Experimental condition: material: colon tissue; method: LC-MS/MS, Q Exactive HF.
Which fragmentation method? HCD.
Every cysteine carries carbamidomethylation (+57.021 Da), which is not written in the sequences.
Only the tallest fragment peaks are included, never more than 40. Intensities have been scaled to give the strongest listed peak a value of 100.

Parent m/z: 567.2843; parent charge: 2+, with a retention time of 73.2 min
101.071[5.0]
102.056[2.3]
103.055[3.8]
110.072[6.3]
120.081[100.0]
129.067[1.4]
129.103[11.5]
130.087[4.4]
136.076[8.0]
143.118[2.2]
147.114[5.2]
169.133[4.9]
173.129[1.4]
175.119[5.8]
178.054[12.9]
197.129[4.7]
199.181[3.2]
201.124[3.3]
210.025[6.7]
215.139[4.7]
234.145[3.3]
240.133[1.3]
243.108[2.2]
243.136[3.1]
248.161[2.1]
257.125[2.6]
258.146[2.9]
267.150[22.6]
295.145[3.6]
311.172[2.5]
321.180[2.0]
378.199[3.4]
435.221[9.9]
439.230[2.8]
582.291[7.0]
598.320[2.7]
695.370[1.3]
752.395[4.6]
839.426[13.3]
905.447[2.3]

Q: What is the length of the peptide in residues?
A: Its length is 11 residues.

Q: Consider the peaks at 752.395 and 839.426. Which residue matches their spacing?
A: The gap amounts to 87.031; the matching residue is serine (S) at residue mass 87.032.

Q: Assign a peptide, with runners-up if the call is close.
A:
1. FFSGLFGGSSK (almost certain, 99%)

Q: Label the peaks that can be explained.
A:
m/z 120.081: imm F
m/z 267.150: a2
m/z 839.426: y9
m/z 129.103: y1-18
m/z 435.221: y5
m/z 582.291: y6
m/z 147.114: y1
m/z 752.395: y8
m/z 130.087: y1-17
m/z 295.145: b2
m/z 378.199: y4
m/z 234.145: y2
m/z 258.146: int(SGL)
m/z 321.180: y3
m/z 240.133: int(SGL-18)
m/z 695.370: y7

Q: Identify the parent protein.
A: Alpha-soluble NSF attachment protein (NAPA, P54920), residues 27 to 37.

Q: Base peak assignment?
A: At m/z 120.081: imm F, corresponding to the immonium ion of phenylalanine.